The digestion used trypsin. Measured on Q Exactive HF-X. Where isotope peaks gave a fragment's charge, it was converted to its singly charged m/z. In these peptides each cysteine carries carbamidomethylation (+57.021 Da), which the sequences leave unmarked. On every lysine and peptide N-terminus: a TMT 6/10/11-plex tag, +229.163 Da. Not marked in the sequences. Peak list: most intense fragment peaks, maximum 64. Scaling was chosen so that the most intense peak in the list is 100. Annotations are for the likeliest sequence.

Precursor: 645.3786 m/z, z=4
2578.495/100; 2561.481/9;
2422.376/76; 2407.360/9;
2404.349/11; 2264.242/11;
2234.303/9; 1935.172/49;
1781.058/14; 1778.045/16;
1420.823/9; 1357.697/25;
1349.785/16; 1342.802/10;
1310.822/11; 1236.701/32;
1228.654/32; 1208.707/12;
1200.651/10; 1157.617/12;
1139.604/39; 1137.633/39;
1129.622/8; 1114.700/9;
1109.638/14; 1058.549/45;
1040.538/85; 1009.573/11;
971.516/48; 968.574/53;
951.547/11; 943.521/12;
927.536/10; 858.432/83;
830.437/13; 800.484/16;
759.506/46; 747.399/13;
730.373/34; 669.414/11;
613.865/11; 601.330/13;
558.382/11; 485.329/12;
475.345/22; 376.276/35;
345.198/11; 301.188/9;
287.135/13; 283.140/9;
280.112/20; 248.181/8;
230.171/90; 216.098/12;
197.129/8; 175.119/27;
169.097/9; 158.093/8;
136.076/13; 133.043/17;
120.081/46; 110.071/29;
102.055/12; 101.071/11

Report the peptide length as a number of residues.
17 residues long.

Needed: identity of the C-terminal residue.
R, that is, arginine.

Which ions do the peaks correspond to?
175.12 -> y1+, 759.51 -> y4+, 1342.80 -> y10+, 2234.30 -> y16+, 345.20 -> b1+, 1009.57 -> b5+, 1137.63 -> b6+, 1236.70 -> b7+, 1349.79 -> b8+, 1420.82 -> b9+, 158.09 -> y1-NH3+, 1109.64 -> a6+, 1208.71 -> a7+, 2578.50 -> p+, 101.07 -> Q immonium, 136.08 -> Y immonium, 230.17 -> intact tag

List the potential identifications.
* DGKYSQVLANGLDNKLR, 99%